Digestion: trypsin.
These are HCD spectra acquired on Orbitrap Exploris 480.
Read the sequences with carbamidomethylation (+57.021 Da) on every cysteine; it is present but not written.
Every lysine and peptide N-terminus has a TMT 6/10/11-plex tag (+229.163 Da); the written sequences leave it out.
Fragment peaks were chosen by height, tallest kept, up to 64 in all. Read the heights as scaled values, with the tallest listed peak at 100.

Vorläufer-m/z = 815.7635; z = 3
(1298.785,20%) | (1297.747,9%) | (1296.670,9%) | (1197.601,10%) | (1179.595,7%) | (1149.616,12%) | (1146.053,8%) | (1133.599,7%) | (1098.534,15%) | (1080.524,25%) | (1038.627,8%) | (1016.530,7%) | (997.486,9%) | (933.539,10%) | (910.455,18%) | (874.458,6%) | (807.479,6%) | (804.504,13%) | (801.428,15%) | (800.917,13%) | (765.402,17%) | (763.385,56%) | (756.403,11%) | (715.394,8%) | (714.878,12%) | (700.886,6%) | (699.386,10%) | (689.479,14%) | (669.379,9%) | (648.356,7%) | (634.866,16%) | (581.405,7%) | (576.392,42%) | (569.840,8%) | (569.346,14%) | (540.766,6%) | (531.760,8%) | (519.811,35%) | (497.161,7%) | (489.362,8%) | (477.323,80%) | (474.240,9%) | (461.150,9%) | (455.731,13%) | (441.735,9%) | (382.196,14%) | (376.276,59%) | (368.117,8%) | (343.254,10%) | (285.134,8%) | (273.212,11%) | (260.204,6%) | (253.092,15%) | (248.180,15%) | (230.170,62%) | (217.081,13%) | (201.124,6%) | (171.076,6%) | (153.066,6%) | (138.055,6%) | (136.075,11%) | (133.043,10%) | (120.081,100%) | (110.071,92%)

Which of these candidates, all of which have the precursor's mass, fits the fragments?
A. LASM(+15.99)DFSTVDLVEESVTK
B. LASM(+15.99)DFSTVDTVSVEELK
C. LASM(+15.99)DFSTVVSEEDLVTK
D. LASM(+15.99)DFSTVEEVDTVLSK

LASM(+15.99)DFSTVVSEEDLVTK, labeled C. Per candidate, the matched b and y ions number 10 for A, 10 for B, 15 for C and 9 for D.

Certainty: confident, 99%
Peak assignments:
120.081,immonium F
201.124,int. TV
217.081,int. SE
230.170,cleaved tag
343.254,b1
376.276,y1
461.150,int. SEED
477.323,y2
576.392,y3
648.356,b4
689.479,y4
699.386,b5-CH4SO
763.385,b5
804.504,y5
910.455,b6
933.539,y6
997.486,b7
1080.524,b8-H2O
1098.534,b8
1133.599,b9-CH4SO
1149.616,y8
1179.595,b9-H2O
1197.601,b9
1296.670,b10